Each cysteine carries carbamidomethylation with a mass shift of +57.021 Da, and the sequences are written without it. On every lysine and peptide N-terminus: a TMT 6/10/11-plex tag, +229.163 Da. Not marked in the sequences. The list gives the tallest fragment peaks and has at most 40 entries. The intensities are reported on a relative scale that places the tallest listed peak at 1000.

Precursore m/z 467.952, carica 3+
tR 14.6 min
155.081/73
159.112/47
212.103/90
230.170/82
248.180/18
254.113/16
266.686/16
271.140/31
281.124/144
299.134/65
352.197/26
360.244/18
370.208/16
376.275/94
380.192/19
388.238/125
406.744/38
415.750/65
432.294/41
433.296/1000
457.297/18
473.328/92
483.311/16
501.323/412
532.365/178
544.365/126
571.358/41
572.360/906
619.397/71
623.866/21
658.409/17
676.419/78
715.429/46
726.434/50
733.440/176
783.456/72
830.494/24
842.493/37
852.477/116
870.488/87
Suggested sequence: GTLAPGGSVGK
Assignment confidence: confident, 99%
Lower-ranked matches: nothing close
Molecular formula: C56[13C]8H110N14[15N]2O18
Calculated monoisotopic mass: 1400.8393 Da
Bonds covered: 9 of 10
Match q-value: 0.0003
Protein: dihydroxy-acid dehydratase (CTHT_0068400, G0SH22)
Taxon: Chaetomium thermophilum
Residues whose order the peaks leave open: G1-T2
Labelled peaks: y2 at 433.296, b4 at 572.360, b3 at 501.323, y3 at 532.365, y6 at 733.440, a4 at 544.365, b2 at 388.238, b8-H2O at 852.477, y1 at 376.275, a3 at 473.328, int(PGG) at 212.103, b8 at 870.488, tag ion at 230.170, y5 at 676.419, int(PG) at 155.081, b7 at 783.456, y4 at 619.397, int(PGGS) at 299.134, y7++ at 415.750, b6 at 726.434, y6-H2O at 715.429, y7-H2O++ at 406.744, a8 at 842.493, y7 at 830.494, a2 at 360.244, y5-H2O at 658.409, y3++ at 266.686, b3-H2O at 483.311

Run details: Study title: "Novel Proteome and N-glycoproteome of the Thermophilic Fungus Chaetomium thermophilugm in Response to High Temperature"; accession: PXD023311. Derived from Thermochaetoides thermophila. Sample conditions: strain: CGMCC 3.17990; material: mycelium; medium: CCM medium; time: 3 days growth; temperature: 30, 50 and 55 °C mixed in one TMT set; fraction: 17. Digestion protease: trypsin. Precursors were fragmented using HCD; instrument: Q Exactive Plus.